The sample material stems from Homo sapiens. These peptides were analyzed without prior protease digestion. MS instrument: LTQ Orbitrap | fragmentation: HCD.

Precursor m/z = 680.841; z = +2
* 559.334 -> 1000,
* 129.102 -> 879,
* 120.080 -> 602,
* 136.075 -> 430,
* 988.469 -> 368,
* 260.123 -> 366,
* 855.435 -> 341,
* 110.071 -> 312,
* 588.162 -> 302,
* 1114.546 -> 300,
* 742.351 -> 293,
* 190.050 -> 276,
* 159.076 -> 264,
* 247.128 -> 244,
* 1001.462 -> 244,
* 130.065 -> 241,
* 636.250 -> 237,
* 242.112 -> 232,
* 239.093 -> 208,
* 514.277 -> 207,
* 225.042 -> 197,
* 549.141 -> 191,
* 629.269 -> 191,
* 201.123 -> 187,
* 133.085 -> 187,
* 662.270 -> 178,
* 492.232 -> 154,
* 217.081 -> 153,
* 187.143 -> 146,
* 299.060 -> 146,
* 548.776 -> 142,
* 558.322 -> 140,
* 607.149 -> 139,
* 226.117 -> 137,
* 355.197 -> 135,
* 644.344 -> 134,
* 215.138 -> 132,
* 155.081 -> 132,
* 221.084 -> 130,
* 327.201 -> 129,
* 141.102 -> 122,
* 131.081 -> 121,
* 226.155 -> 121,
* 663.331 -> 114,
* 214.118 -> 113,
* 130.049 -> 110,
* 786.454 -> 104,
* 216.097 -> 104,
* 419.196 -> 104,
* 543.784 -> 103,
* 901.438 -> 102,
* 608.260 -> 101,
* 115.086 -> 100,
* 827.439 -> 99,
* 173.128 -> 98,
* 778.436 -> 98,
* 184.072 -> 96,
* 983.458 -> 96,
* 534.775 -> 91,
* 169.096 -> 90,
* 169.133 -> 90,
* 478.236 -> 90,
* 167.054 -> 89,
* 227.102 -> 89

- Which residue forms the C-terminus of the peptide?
  That is aspartate (D).

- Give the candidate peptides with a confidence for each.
  TGTLSQEHFLLD (99%)

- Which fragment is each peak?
  Imm-F at 120.08, y8 at 988.47, b3 at 260.12, Imm-H at 110.07, b10 at 1114.55, b2 at 159.08, y2 at 247.13, b9 at 1001.46, b3-H2O at 242.11, b9-H2O²⁺ at 492.23, b10-H2O²⁺ at 548.78, b4-H2O at 355.20, y5 at 644.34, a2 at 131.08, y7 at 901.44, b9-H2O at 983.46

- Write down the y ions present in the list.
  y2, y5, y7 and y8.

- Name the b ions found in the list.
  b2, b3, b9 and b10.

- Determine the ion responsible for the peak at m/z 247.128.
  m/z 247.128 is y2: the last 2 residues (LD), charge 1+.